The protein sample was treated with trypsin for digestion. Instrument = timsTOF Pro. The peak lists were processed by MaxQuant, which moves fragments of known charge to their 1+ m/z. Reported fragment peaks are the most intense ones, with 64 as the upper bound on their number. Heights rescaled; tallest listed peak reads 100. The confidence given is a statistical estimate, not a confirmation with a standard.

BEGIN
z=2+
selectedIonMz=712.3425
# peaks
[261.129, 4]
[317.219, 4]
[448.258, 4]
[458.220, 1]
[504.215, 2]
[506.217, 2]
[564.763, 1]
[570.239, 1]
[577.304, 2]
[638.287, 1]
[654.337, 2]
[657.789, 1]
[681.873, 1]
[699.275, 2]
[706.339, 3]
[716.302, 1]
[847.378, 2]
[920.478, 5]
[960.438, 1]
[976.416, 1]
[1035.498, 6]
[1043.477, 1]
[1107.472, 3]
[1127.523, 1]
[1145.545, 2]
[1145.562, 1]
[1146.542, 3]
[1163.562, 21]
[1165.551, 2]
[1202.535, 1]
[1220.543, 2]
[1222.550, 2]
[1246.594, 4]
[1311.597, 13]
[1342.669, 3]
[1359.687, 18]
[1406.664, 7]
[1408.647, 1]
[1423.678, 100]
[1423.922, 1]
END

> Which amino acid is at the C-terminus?
Lysine [K].

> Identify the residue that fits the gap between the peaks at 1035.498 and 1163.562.
Subtraction gives 128.064, which matches the residue mass of glutamine (Q) (128.059).

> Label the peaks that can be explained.
* 1423.678 = p
* 1163.562 = y_9
* 1035.498 = y_8
* 920.478 = y_7
* 317.219 = y_3
* 261.129 = b_2
* 1246.594 = y_10-CH4SO
* 448.258 = y_4
* 706.339 = y_6
* 1107.472 = b_8
* 1146.542 = y_9-NH3
* 1220.543 = b_9
* 504.215 = b_4
* 847.378 = b_6
* 577.304 = y_5
* 1145.545 = y_9-H2O
* 976.416 = b_7
* 1202.535 = b_9-H2O
* 1043.477 = b_8-CH4SO

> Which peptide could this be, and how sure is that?
LM(ox)QDK(hib)EEMIGK
Confidence: 90%

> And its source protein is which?
PRKC apoptosis WT1 regulator protein (Pawr, Q925B0), residues 285 to 295.